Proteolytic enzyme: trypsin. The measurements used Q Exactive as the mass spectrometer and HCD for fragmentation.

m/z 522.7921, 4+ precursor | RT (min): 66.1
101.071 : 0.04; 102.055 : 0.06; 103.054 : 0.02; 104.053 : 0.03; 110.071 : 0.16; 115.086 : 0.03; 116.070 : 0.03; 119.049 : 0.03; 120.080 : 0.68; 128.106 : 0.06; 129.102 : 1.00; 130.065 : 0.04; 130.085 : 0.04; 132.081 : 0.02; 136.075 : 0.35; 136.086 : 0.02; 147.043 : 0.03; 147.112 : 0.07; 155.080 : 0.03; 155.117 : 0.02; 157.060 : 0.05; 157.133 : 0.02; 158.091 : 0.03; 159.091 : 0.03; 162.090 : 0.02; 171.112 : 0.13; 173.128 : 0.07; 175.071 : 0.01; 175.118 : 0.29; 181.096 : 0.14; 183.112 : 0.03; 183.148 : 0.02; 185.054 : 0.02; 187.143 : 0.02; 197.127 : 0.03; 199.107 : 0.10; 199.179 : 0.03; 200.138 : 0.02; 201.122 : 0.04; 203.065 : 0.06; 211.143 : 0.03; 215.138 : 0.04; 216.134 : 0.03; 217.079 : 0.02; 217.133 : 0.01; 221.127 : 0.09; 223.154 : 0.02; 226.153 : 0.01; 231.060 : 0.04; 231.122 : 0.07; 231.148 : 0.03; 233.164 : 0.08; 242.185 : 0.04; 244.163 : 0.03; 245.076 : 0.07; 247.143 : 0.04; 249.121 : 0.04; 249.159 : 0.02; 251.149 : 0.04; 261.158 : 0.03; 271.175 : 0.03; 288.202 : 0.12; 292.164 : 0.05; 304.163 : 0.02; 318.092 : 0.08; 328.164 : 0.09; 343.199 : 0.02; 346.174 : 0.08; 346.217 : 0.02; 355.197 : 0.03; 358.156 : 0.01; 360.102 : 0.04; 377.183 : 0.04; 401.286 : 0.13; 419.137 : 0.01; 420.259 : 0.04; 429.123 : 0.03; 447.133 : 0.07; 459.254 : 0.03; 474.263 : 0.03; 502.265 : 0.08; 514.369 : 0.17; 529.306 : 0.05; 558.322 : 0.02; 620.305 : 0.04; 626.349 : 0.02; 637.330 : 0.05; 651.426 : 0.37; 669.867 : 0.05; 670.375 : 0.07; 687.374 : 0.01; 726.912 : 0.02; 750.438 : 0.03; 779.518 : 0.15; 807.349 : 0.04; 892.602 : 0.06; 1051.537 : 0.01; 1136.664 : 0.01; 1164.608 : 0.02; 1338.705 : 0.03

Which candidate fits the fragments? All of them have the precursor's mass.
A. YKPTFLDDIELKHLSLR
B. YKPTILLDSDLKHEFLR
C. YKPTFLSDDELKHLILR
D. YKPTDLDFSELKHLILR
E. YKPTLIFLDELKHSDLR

C, peptide YKPTFLSDDELKHLILR. Matches among the b and y ions: 5 for A, 3 for B, 12 for C, 8 for D and 3 for E.

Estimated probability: 0.99
Annotated peaks: 102.055 Imm-E, 110.071 Imm-H, 120.080 Imm-F, 136.075 Imm-Y, 158.091 y1-NH3, 175.118 y1, 271.175 y2-NH3, 288.202 y2, 292.164 b2, 318.092 int. SDD, 328.164 int. PTF-H2O, 346.174 int. PTF, 358.156 int. DEL, 360.102 int. DDE, 401.286 y3, 447.133 int. SDDE, 459.254 int. PTFL, 514.369 y4, 620.305 b5-NH3, 626.349 y10++, 637.330 b5, 651.426 y5, 669.867 y11++, 670.375 y11++ isotope, 779.518 y6, 892.602 y7, 1136.664 y9